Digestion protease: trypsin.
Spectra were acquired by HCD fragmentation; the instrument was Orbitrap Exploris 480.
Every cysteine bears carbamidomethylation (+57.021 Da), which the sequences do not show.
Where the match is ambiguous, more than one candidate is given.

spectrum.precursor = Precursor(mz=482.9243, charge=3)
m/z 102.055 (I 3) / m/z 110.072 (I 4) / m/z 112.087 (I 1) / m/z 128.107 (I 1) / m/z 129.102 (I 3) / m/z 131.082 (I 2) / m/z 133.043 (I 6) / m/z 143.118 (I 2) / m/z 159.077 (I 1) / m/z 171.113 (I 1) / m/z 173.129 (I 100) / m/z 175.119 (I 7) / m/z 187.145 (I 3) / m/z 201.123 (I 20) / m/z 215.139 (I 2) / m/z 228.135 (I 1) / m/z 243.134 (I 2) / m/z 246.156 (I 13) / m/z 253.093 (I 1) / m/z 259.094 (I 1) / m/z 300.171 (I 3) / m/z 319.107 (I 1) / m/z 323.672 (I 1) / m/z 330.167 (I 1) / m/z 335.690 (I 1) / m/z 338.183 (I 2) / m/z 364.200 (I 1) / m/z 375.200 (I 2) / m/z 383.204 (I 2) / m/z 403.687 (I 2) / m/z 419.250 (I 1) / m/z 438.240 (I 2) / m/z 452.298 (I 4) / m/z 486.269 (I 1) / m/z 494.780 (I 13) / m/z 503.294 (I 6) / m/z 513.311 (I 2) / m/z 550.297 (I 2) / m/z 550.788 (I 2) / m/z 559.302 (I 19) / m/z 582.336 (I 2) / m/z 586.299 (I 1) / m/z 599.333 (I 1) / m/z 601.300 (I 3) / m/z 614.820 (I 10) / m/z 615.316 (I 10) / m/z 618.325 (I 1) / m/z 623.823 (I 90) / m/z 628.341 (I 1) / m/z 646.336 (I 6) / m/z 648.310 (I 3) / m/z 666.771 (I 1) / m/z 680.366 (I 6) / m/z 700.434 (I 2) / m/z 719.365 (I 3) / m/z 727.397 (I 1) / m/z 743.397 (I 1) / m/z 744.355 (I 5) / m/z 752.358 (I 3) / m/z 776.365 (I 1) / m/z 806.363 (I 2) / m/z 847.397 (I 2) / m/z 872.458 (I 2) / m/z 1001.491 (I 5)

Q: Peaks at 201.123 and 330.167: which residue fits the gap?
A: With a residue mass of 129.043, glutamate (E) matches the gap of 129.044.

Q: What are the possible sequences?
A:
* SLEEIRTDKEAR [99%]

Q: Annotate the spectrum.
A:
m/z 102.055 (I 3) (Imm-E) / m/z 110.072 (I 4) (n/a) / m/z 112.087 (I 1) (Imm-R-NH3) / m/z 128.107 (I 1) (n/a) / m/z 129.102 (I 3) (n/a) / m/z 131.082 (I 2) (n/a) / m/z 133.043 (I 6) (n/a) / m/z 143.118 (I 2) (n/a) / m/z 159.077 (I 1) (n/a) / m/z 171.113 (I 1) (n/a) / m/z 173.129 (I 100) (a2) / m/z 175.119 (I 7) (y1) / m/z 187.145 (I 3) (n/a) / m/z 201.123 (I 20) (b2) / m/z 215.139 (I 2) (internal-LE-CO) / m/z 228.135 (I 1) (n/a) / m/z 243.134 (I 2) (internal-LE) / m/z 246.156 (I 13) (y2) / m/z 253.093 (I 1) (n/a) / m/z 259.094 (I 1) (internal-EE) / m/z 300.171 (I 3) (n/a) / m/z 319.107 (I 1) (n/a) / m/z 323.672 (I 1) (n/a) / m/z 330.167 (I 1) (b3) / m/z 335.690 (I 1) (n/a) / m/z 338.183 (I 2) (n/a) / m/z 364.200 (I 1) (n/a) / m/z 375.200 (I 2) (y3) / m/z 383.204 (I 2) (n/a) / m/z 403.687 (I 2) (n/a) / m/z 419.250 (I 1) (n/a) / m/z 438.240 (I 2) (y7++) / m/z 452.298 (I 4) (n/a) / m/z 486.269 (I 1) (y4-NH3) / m/z 494.780 (I 13) (y8++) / m/z 503.294 (I 6) (y4) / m/z 513.311 (I 2) (n/a) / m/z 550.297 (I 2) (y9-H2O++) / m/z 550.788 (I 2) (y9-NH3++) / m/z 559.302 (I 19) (y9++) / m/z 582.336 (I 2) (n/a) / m/z 586.299 (I 1) (n/a) / m/z 599.333 (I 1) (n/a) / m/z 601.300 (I 3) (n/a) / m/z 614.820 (I 10) (y10-H2O++) / m/z 615.316 (I 10) (y10-NH3++) / m/z 618.325 (I 1) (y5) / m/z 623.823 (I 90) (y10++) / m/z 628.341 (I 1) (n/a) / m/z 646.336 (I 6) (n/a) / m/z 648.310 (I 3) (n/a) / m/z 666.771 (I 1) (n/a) / m/z 680.366 (I 6) (y11++) / m/z 700.434 (I 2) (n/a) / m/z 719.365 (I 3) (y6) / m/z 727.397 (I 1) (n/a) / m/z 743.397 (I 1) (n/a) / m/z 744.355 (I 5) (n/a) / m/z 752.358 (I 3) (n/a) / m/z 776.365 (I 1) (n/a) / m/z 806.363 (I 2) (n/a) / m/z 847.397 (I 2) (n/a) / m/z 872.458 (I 2) (n/a) / m/z 1001.491 (I 5) (n/a)
Apparently also in the isolation window: RVPVM(ox)AGAGSNNTR, charge 3, m/z 482.58; its peaks: b4 (452.298), b5 (599.333), y6 (648.310), b7 (727.397), y8 (776.365), y9 (847.397)